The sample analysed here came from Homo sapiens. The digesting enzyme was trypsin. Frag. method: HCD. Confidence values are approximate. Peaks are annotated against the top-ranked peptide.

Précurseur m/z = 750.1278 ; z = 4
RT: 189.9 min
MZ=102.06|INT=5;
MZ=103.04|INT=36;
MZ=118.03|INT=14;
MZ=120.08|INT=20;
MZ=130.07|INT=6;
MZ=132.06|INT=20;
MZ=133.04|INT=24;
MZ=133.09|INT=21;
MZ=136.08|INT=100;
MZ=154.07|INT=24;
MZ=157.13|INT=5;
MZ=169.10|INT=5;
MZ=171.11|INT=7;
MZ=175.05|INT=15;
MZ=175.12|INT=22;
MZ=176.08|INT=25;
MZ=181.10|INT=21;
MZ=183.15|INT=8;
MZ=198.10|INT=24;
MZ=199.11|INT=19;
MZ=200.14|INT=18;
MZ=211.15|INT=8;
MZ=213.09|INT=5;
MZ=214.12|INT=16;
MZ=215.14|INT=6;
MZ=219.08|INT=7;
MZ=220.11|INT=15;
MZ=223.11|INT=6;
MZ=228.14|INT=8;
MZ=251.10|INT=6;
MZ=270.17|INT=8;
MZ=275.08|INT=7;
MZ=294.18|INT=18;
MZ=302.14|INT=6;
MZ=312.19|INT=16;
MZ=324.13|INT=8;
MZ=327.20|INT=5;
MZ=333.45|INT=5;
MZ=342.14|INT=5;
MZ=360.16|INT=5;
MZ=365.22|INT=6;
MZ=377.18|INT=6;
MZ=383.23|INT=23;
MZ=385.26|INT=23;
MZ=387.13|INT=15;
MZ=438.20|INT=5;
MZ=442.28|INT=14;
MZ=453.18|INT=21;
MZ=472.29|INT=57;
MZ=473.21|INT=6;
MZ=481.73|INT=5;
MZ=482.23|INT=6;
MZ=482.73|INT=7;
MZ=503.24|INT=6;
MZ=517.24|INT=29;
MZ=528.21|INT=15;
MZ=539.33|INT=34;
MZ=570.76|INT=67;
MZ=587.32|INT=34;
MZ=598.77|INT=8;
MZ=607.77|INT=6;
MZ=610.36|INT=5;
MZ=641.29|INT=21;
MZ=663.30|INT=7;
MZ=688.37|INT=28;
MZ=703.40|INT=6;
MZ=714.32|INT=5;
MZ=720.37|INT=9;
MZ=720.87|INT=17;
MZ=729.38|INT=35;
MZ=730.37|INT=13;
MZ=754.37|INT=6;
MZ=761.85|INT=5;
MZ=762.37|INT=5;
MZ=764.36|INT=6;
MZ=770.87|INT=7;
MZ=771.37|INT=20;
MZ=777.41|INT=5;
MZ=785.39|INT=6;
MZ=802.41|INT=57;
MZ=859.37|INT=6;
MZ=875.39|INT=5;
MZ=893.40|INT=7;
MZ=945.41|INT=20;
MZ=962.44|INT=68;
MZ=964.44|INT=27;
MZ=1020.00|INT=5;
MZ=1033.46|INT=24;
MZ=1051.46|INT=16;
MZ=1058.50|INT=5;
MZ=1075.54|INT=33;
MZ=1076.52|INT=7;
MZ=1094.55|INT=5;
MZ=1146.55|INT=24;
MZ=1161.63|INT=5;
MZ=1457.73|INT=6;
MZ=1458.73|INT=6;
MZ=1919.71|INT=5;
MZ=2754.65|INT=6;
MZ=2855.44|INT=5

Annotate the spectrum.
175.12 is y1, 385.26 is y3, 472.29 is y4, 587.32 is y5, 688.37 is y6, 802.41 is y7, 962.44 is y8, 481.73 is y8++, 1075.54 is y9, 1146.55 is y10, 1457.73 is y13, 729.38 is y13++, 324.13 is b3, 453.18 is b4, 663.30 is b6, 764.36 is b7, 893.40 is b8, 964.44 is b9, 482.73 is b9++, 1051.46 is b10, 607.77 is b11++, 714.32 is b13++, 770.87 is b14++, 228.14 is y4-NH3++, 785.39 is y7-NH3, 945.41 is y8-NH3, 473.21 is y8-NH3++, 1058.50 is y9-NH3, 720.37 is y13-H2O++, 720.87 is y13-NH3++, 777.41 is y14-NH3++, 875.39 is b8-H2O, 438.20 is b8-H2O++, 1033.46 is b10-H2O, 517.24 is b10-H2O++, 598.77 is b11-H2O++, 761.85 is b14-H2O++, 762.37 is b14-NH3++, 171.11 is int PT-CO, 181.10 is int PT-H2O, 183.15 is int PL-CO, 199.11 is int PT, 211.15 is int PL, 214.12 is int VN, 215.14 is int LT, 223.11 is int SY-CO, 251.10 is int SY, 275.08 is int C[+57.0215]N, 294.18 is int PLT-H2O, 302.14 is int TEA, 312.19 is int PLT, 327.20 is int VNL, 377.18 is int YVN, 383.23 is int PTIA, 102.06 is E immonium, 133.04 is C(cam) immonium, 136.08 is Y immonium, 482.23 is y8++ isotope, 1458.73 is y13 isotope

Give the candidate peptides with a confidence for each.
{"ADHQ[+0.9840]PLTEASYVNLPTIALC[+57.0215]NTDSPLR": "99%"}

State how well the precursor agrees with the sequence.
m/z calculated: 750.1210. Resulting error: +9.0 ppm.

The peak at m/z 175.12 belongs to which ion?
That's y1 at m/z 175.12, in other words the last residue (R), charge 1+.

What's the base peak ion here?
Assignment for m/z 136.08: Y immonium, i.e. the immonium ion of tyrosine.